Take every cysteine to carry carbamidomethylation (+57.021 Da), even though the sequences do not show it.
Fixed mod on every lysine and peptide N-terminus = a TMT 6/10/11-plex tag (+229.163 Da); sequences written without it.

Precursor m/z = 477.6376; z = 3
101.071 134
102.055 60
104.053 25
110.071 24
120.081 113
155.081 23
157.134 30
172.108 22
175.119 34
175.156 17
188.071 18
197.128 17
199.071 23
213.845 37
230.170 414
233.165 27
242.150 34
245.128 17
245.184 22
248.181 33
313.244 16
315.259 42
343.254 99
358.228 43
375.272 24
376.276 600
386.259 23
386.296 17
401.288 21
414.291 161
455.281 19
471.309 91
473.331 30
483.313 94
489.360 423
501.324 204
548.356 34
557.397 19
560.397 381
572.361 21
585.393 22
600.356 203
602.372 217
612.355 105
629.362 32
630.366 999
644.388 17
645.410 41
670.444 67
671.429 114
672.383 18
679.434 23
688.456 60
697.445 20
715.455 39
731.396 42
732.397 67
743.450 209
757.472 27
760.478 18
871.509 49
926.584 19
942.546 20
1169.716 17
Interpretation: LASELQALK
Match confidence: very strong, 99%
Modified residues: only the fixed ones
Elemental formula: C59[13C]8H117N13[15N]2O18
Monoisotopic mass: 1429.8910 Da
Mass error: -0.0 ppm
Bond coverage: 8 of 8
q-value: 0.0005
Species: Homo sapiens
Precursor neutral mass: 1429.891 Da
Residues whose order the peaks leave open: none
Fragment ions: b4 (630.366) | y1 (376.276) | y2 (489.360) | tag ion (230.170) | y3 (560.397) | a4 (602.372) | b5 (743.450) | b3 (501.324) | b2 (414.291) | imm. Q (101.071) | y4-NH3 (671.429) | b4-H2O (612.355) | b1 (343.254) | b3-H2O (483.313) | y4-H2O (670.444) | y4 (688.456) | imm. E (102.055) | b6 (871.509) | a1 (315.259) | a5 (715.455) | internal LQ (242.150) | a3 (473.331) | y2(2+) (245.184) | b7 (942.546) | a2 (386.296)

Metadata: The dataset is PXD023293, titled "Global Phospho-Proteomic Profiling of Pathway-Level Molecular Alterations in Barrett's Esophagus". The sample was prepared from Homo sapiens. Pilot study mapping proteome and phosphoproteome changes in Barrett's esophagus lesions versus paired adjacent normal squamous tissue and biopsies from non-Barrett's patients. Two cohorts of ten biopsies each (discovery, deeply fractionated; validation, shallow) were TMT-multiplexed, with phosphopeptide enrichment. Conditions of this sample: material: esophageal biopsy; multiplexed: Barrett's esophagus, paired adjacent normal and non-Barrett's control biopsies. Proteins were subjected to digestion with trypsin. The data come from Q Exactive HF-X. The software merged each recognised isotope cluster into one peak at charge 1.